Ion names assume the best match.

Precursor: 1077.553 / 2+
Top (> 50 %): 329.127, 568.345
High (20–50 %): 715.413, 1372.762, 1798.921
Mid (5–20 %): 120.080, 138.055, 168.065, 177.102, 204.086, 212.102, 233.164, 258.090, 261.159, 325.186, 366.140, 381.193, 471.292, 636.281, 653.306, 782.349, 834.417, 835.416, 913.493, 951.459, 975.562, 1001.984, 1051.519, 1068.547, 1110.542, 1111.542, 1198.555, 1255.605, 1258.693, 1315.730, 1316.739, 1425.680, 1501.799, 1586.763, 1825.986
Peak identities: {"471.29": "y4", "568.35": "y5", "715.41": "y6", "975.56": "y8", "1315.73": "y12", "1372.76": "y13", "1501.80": "y14", "1825.99": "y17", "913.49": "y17++", "258.09": "b2", "329.13": "b3", "653.31": "b6", "782.35": "b7", "1586.76": "b15", "636.28": "b6-NH3", "1068.55": "p-H2O++", "212.10": "internal-PN", "233.16": "internal-FI-CO", "261.16": "internal-FI", "325.19": "internal-PNL", "120.08": "Imm-F", "1316.74": "y12 13C"}
Proposed sequence: C(+57.02)PAPNLEGGPSVFIFPPNIK
Confidence in the match: 0.90
PTMs: carbamidomethylation on C1
Monoisotopic mass: 2153.0979 Da
Intensity explained: 64%
Bonds covered: 9 of 19
Measured neutral mass: 2153.091 Da

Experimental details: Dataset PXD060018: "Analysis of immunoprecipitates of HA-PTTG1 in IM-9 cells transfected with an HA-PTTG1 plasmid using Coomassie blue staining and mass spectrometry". Sample: Homo sapiens. Sample details: strain: IM-9; material: cells; genotype: overexpression of HA-PTTG1; treatment: anti-HA immunoprecipitation (bait HA-PTTG1); extract: anti-HA agarose immunoprecipitate, SDS-PAGE gel bands. Digestion enzyme: trypsin. Fragmentation was carried out by HCD, with LTQ Orbitrap as the instrument.